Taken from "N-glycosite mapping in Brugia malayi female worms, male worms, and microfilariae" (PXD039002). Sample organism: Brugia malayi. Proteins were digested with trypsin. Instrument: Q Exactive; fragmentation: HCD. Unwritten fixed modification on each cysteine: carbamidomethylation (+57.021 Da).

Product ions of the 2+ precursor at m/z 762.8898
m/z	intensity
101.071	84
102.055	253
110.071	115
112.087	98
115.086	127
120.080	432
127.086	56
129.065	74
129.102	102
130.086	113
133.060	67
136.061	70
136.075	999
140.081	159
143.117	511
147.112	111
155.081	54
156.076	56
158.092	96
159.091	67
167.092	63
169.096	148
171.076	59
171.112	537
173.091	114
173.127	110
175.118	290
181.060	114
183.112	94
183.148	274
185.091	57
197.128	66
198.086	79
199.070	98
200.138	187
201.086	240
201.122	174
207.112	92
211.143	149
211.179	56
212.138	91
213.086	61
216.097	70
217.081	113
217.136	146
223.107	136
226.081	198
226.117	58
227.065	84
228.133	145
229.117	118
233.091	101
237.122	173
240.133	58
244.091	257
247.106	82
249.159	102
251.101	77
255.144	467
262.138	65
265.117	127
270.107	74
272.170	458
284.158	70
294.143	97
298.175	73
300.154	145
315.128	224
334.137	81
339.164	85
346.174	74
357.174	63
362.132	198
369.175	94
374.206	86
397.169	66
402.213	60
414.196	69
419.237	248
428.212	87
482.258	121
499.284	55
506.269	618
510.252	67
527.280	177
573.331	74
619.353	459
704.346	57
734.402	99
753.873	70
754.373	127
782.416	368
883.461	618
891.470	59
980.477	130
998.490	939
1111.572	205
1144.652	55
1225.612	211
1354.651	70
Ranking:
1) VAENLDTYISFPR [firm]
Modified residues: none | Elemental formula: C69H105N17O22 | Monoisotopic mass: 1523.7620 Da | Explained intensity: 72% | Source protein: Multifunctional fusion protein (Bma-alh-6, A0A0J9Y7J2) | Position in protein: 305-317 | Protein's organism: Brugia malayi | Residues the ladder does not order: V1-A2
Labelled peaks: 102.055 = imm E; 112.087 = imm R-NH3; 120.080 = imm F; 136.075 = imm Y; 143.117 = a2; 158.092 = y1-NH3; 171.112 = b2; 173.091 = int. AE-CO; 173.127 = int. IS-CO; 175.118 = y1; 183.112 = int. IS-H2O; 199.070 = int. DT-H2O; 200.138 = int. NL-CO; 201.086 = int. AE; 201.122 = int. IS; 216.097 = int. EN-CO; 217.081 = int. DT; 226.081 = int. EN-H2O; 228.133 = int. NL; 229.117 = int. LD; 237.122 = int. TY-CO; 244.091 = int. EN; 247.106 = int. TY-H2O; 255.144 = y2-NH3; 265.117 = int. TY; 272.170 = y2; 300.154 = b3; 315.128 = int. AEN; 339.164 = int. ENL-H2O; 357.174 = int. ENL; 397.169 = b4-NH3; 402.213 = y3-NH3; 414.196 = b4; 419.237 = y3; 428.212 = int. AENL; 499.284 = a5; 506.269 = y4; 510.252 = b5-NH3; 527.280 = b5; 619.353 = y5; 704.346 = y12-H2O²⁺; 753.873 = parent-H2O²⁺; 754.373 = parent-NH3²⁺; 782.416 = y6; 883.461 = y7; 980.477 = y8-H2O; 998.490 = y8; 1111.572 = y9; 1225.612 = y10; 1354.651 = y11